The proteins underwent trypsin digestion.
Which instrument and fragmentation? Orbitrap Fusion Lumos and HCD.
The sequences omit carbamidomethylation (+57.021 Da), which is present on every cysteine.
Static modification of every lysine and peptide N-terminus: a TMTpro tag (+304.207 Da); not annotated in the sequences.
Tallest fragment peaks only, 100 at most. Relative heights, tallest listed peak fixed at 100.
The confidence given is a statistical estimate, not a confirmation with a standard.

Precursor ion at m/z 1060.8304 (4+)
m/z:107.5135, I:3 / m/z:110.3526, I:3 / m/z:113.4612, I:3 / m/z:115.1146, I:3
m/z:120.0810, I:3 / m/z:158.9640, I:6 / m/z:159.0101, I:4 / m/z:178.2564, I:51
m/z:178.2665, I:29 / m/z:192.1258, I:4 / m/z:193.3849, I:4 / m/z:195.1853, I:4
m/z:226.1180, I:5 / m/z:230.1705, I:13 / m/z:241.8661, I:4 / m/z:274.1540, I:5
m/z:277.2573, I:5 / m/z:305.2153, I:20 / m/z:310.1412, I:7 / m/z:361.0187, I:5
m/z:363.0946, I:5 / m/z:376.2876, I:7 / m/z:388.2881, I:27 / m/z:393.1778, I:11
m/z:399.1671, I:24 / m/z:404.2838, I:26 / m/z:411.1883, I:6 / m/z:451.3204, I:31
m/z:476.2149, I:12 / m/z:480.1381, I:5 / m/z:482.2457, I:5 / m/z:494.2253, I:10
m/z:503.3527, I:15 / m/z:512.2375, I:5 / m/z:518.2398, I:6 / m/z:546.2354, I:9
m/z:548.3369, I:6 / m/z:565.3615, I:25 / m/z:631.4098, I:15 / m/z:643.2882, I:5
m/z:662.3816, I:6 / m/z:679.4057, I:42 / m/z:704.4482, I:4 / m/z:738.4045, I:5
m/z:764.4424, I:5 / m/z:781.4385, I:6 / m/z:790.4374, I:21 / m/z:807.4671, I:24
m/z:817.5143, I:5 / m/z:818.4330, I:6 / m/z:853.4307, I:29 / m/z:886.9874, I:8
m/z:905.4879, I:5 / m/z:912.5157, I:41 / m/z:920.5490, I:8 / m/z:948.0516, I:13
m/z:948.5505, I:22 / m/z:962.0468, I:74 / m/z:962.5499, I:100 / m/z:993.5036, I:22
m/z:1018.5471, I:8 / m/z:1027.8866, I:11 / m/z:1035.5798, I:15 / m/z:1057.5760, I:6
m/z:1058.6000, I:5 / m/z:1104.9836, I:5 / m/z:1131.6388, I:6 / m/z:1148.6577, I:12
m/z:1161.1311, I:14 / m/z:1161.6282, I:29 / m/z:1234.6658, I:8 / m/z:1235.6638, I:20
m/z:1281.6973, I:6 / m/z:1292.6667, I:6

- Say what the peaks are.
  451.32: y1, 565.36: y2, 679.41: y3, 807.47: y4, 920.55: y5, 1035.58: y6, 1148.66: y7, 886.99: y13++, 404.28: b1, 503.35: b2, 631.41: b3, 993.50: b6, 912.52: b11++, 962.05: b12++, 1161.13: b15++, 1234.67: b16++, 548.34: y2-NH3, 662.38: y3-NH3, 790.44: y4-NH3, 1018.55: y6-NH3, 1131.64: y7-NH3, 376.29: a1, 310.14: PPD internal, 363.09: CSD internal, 399.17: PWD internal, 411.19: PPDT internal, 512.24: PPDTT internal, 546.24: PWDF internal, 643.29: PWDFP internal, 120.08: imm(F), 305.22: tag ion, 962.55: b12++ isotope, 1161.63: b15++ isotope

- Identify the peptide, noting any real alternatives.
    VVQCSDLGLDKVPWDFPPDTTLLDLQNNK, confident, 99%

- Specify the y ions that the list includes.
  y1, y2, y3, y4, y5, y6, y7 and y13.

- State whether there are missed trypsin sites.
  The missed-cleavage count is 1, with no cut after K11.

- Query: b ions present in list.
  b1, b2, b3, b6, b11, b12, b15 and b16.

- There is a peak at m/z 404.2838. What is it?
  The peak at m/z 404.2838 comes from b1, that is, the first residue (V), charge 1+.